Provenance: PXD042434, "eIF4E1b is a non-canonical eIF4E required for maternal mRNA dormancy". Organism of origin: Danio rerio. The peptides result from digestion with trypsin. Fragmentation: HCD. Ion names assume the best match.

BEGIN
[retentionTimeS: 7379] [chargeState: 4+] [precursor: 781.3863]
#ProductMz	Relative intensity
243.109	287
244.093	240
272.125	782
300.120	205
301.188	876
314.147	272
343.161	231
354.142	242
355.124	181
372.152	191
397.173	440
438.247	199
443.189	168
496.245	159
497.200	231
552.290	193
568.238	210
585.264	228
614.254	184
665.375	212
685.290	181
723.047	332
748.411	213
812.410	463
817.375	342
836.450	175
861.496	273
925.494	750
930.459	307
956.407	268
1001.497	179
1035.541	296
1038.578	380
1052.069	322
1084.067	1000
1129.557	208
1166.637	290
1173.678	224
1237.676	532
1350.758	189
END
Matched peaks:
- y3, 301.188
- y4, 438.247
- y5, 552.290
- y6, 665.375
- y7, 812.410
- y8, 925.494
- y9, 1038.578
- y10, 1166.637
- y11, 1237.676
- y12, 1350.758
- y15++, 836.450
- y19++, 1035.541
- y20++, 1084.067
- y20+++, 723.047
- b3, 272.125
- b4, 343.161
- b7, 585.264
- b10, 956.407
- y7-CH4SO, 748.411
- y8-CH4SO, 861.496
- y11-CH4SO, 1173.678
- y20-CH4SO++, 1052.069
- b6-NH3, 497.200
- b7-NH3, 568.238
- int. AGN, 243.109
- int. QD, 244.093
- int. PSD, 300.120
- int. NAQ, 314.147
- int. QQD, 372.152
- int. DPPS, 397.173
- int. AQQD, 443.189
- int. PPSDV, 496.245
Interpretation: GDVAGNAQQDPPSDVSSFIAQIIM[Oxidation]LNHPGK
Confidence in the match: 99%
Calculated mass: 3121.5139 Da
Backbone bonds with an ion: 16 of 29
Protein: Elongation factor 1-alpha (eef1a1l3, Q7ZWA1)
Protein positions: 348-377
Taxon: Danio rerio
Order taken from the database: G1-V3, G5-A7, Q8-D10, P12-V15, S16-F18, P28-K30